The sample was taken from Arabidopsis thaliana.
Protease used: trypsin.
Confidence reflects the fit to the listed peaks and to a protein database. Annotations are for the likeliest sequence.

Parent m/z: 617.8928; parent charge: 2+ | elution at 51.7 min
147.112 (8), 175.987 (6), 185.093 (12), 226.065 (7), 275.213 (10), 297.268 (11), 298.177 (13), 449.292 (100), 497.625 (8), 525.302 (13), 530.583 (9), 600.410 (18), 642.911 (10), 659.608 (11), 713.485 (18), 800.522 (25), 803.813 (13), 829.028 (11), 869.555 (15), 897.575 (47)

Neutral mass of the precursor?
1233.771 Da [(m/z − 1.00728) × 2].

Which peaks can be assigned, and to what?
y(1) +K: 147.112
y(5): 600.410
y(6) +I: 713.485
y(7) +S: 800.522
y(8) +P: 897.575
y(8)^2: 449.292
internal PS: 185.093
internal LPS: 298.177
internal PSIVQ: 525.302

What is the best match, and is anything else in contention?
{"[Gln->pyro-Glu]-QILPSIVQLLK": "firm, 99%"}

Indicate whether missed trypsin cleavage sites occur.
Missed sites: 0.

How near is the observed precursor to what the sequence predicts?
Compared with the calculated m/z (617.8921), the error amounts to +1.1 ppm.

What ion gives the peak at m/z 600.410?
The peak at m/z 600.410 belongs to y(5), i.e. the last 5 residues (VQLLK), charge 1+.

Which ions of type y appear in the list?
y1, y5, y6, y7 and y8.